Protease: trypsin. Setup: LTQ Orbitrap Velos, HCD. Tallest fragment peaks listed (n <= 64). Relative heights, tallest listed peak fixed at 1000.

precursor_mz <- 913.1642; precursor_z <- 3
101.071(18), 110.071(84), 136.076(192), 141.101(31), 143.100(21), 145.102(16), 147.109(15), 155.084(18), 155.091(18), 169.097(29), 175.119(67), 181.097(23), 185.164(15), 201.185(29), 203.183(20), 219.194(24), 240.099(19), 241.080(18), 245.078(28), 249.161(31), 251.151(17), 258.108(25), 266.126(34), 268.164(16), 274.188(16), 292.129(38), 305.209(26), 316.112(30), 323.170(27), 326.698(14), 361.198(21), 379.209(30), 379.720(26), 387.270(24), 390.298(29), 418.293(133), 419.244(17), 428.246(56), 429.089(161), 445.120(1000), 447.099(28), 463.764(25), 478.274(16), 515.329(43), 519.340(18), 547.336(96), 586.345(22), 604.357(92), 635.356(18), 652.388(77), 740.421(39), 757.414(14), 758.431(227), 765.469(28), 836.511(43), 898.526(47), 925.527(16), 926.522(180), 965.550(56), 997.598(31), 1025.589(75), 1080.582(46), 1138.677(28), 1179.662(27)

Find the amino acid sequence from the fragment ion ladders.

The precursor has m/z 913.1642 and charge 3+, which gives a neutral mass of 2736.471 Da.

We read the y series from the C-terminus, starting from water plus a proton (19.018):
y1 175.119: +156.101 = R
y2 274.188: +99.069 = V
y3 387.270: +113.082 = L/I
y4 515.329: +128.059 = Q
y5 652.388: +137.059 = H
y6 765.469: +113.081 = L/I
y7 836.511: +71.042 = A
y8 965.550: +129.039 = E
y9 1080.582: +115.032 = D
y10 1179.662: +99.080 = V
Last y ion to MH+: 1557.82 = unidentified residues

Beginning at a proton (1.007), read the b ions from the N-terminus:
b1 418.293: +417.286 = L/I with the terminal +304.21
b2 547.336: +129.043 = E
b3 604.357: +57.021 = G
b5 758.431: +154.074 = tentatively G + P, order unknown
b7 926.522: +168.091 = tentatively A + P, order unknown
b8 1025.589: +99.067 = V
b9 1138.677: +113.088 = L/I

Joining the ladders at b 1138.677 and y 1179.662: 420.15 = unidentified residues

From these steps alone: [iTRAQ8plex]-LEG[gap 154.074][gap 168.091]VL[gap 420.15]VDEALHQLVR. Read L as L or I.

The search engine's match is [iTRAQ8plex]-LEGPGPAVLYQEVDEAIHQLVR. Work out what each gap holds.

- PG: calculated 154.074, observed 154.074
- PA: calculated 168.090, observed 168.091
- YQE: calculated 420.164, observed 420.15
The whole peptide comes to 2736.475 Da, against 2736.471 measured.

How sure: 0.99
Labelled peaks: y1 at 175.119; y2 at 274.188; y3 at 387.270; y4 at 515.329; y5 at 652.388; y5(2+) at 326.698; y6 at 765.469; y7 at 836.511; y8 at 965.550; y9 at 1080.582; y10 at 1179.662; b1 at 418.293; b2 at 547.336; b3 at 604.357; b5 at 758.431; b7 at 926.522; b8 at 1025.589; b9 at 1138.677; y5-17 at 635.356; b3-18 at 586.345; b5-18 at 740.421; a1 at 390.298; a2 at 519.340; a7 at 898.526; a8 at 997.598; PA-28 internal at 141.101; GP internal at 155.084; PA internal at 169.097; QE-18 internal at 240.099; DE internal at 245.078; IH internal at 251.151; QE internal at 258.108; HQ internal at 266.126; PAV internal at 268.164; YQ internal at 292.129; DEA internal at 316.112; PGPA internal at 323.170; IHQ internal at 379.209; HQLV internal at 478.274; Q immonium at 101.071; H immonium at 110.071; Y immonium at 136.076; tag ion at 305.209